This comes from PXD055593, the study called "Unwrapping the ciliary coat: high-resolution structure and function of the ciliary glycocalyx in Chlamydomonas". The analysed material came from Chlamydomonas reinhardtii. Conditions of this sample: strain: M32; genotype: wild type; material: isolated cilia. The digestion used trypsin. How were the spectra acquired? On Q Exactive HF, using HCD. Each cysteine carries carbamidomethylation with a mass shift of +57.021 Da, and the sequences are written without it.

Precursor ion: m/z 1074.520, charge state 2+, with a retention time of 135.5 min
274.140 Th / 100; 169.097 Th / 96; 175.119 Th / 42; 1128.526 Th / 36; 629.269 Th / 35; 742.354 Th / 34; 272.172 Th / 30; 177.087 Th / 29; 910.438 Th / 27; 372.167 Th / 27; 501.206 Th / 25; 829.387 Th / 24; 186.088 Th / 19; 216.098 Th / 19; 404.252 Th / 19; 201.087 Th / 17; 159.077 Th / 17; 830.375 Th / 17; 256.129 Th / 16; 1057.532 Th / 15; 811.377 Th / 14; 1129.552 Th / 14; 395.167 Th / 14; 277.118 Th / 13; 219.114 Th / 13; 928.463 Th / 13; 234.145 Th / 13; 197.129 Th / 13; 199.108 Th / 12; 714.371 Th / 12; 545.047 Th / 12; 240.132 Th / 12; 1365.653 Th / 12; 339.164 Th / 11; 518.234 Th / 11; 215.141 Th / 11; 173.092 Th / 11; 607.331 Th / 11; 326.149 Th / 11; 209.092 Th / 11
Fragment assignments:
y3+ 274.140
internal PA 169.097
b10+ 1128.526
b5+ 629.269
b6+ 742.354
y2+ 177.087
b8-H2O+ 910.438
b3+ 372.167
b4+ 501.206
b7+ 829.387
internal NA 186.088
internal TN 216.098
internal AE 201.087
y2-H2O+ 159.077
y3-H2O+ 256.129
b7-H2O+ 811.377
internal HEQ 395.167
internal FE 277.118
internal AF 219.114
b8+ 928.463
internal IT-H2O 197.129
internal IT 215.141
internal AE-CO 173.092
Leading candidate: AYHEQLSVAEITNAAFEPAS
Posterior probability: 90%
Modified residues: none; Monoisotopic mass: 2147.0171 Da; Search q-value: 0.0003; Peptide ends: one end was not made by the enzyme; Order taken from the database: A1-H3, A9-E10, I11-E17, A19-S20